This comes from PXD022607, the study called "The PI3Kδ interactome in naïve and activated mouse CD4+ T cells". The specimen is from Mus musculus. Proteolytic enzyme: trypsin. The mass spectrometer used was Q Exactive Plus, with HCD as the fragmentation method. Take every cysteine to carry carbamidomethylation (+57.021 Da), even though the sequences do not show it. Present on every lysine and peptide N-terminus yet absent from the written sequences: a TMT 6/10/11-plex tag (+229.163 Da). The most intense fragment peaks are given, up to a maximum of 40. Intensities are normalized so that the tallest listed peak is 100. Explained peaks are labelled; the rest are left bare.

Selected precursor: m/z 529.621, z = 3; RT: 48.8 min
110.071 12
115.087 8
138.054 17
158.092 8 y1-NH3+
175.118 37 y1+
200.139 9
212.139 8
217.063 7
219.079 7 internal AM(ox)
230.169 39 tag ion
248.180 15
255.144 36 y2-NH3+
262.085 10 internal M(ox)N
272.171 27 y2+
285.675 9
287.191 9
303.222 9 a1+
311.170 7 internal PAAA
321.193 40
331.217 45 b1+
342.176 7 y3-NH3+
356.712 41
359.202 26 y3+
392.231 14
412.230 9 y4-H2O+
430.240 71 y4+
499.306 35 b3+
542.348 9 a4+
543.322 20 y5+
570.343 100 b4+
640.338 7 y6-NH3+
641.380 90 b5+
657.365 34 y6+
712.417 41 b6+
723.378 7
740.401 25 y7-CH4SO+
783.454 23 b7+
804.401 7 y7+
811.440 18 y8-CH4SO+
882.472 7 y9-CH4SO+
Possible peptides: {"TPAAAAAM(ox)NLASPR": "99%"}
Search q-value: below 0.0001
Source protein: Serine/arginine repetitive matrix protein 2 (Srrm2, Q8BTI8)
Residues: 2213-2226
Neutral mass: 1585.841 Da